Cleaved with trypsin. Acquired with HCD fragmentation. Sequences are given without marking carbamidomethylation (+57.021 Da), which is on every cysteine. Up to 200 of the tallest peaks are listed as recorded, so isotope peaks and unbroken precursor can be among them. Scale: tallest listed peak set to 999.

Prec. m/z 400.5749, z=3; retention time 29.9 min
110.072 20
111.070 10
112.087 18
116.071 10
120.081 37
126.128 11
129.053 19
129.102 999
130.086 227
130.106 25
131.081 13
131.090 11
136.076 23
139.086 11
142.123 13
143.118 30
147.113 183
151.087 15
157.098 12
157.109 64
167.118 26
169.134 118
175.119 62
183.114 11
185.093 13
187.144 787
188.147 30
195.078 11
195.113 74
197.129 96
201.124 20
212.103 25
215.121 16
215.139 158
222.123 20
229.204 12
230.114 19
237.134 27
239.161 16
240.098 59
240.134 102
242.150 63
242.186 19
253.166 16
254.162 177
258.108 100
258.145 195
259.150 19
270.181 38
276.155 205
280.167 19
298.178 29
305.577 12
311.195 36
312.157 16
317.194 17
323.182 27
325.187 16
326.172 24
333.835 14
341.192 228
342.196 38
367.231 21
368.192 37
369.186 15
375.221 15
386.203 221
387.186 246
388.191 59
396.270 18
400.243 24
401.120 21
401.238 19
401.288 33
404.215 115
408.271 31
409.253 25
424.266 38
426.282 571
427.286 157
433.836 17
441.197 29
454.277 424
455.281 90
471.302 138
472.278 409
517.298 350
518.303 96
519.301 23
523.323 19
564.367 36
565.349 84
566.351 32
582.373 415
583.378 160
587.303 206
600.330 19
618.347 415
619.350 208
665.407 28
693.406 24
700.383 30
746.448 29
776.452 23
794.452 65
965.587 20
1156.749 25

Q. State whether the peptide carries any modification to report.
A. Negative.

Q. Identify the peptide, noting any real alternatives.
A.
1) RPSLKTLQEK - firm

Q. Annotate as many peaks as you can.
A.
- y1-H2O, 129.102
- internal-TL-CO, 187.144
- a4, 426.282
- b4, 454.277
- b5, 582.373
- y5, 618.347
- y4, 517.298
- y3-NH3, 387.186
- b3, 341.192
- y1-NH3, 130.086
- y3-H2O, 386.203
- y5 isotope, 619.350
- y2, 276.155
- y2-H2O, 258.145
- y1, 147.113
- b2, 254.162
- b5 isotope, 583.378
- internal-TL, 215.139
- a4 isotope, 427.286
- y3, 404.215
- internal-QE, 258.108
- y4 isotope, 518.303
- internal-TL-H2O, 197.129
- b4 isotope, 455.281
- b5-NH3, 565.349
- internal-LQ, 242.150
- y3-NH3 isotope, 388.191
- internal-QE-H2O, 240.098
- b3 isotope, 342.196
- b5-H2O, 564.367
- b5-NH3 isotope, 566.351
- internal-TL-CO isotope, 188.147
- internal-PSL, 298.178
- y6, 746.448
- b6-H2O, 665.407
- b3-H2O, 323.182
- b2-NH3, 237.134
- y1-H2O isotope, 130.106
- internal-SL, 201.124
- internal-PSL-H2O, 280.167
- y5-H2O, 600.330
- internal-QE-CO, 230.114
- y2-H2O isotope, 259.150
- internal-LK, 242.186
- Imm-R-NH3, 112.087
- internal-PS, 185.093
- internal-PS-CO, 157.098
- y1-NH3 isotope, 131.090
- internal-SL-H2O, 183.114

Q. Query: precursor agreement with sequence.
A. The computed m/z is 400.5751; the error is therefore -0.4 ppm.

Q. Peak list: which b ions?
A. b2, b3, b4 and b5.

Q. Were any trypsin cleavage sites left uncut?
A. missed=1; after K5.

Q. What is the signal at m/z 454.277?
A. For m/z 454.277, the assignment is b4: the first 4 residues (RPSL), charge 1+.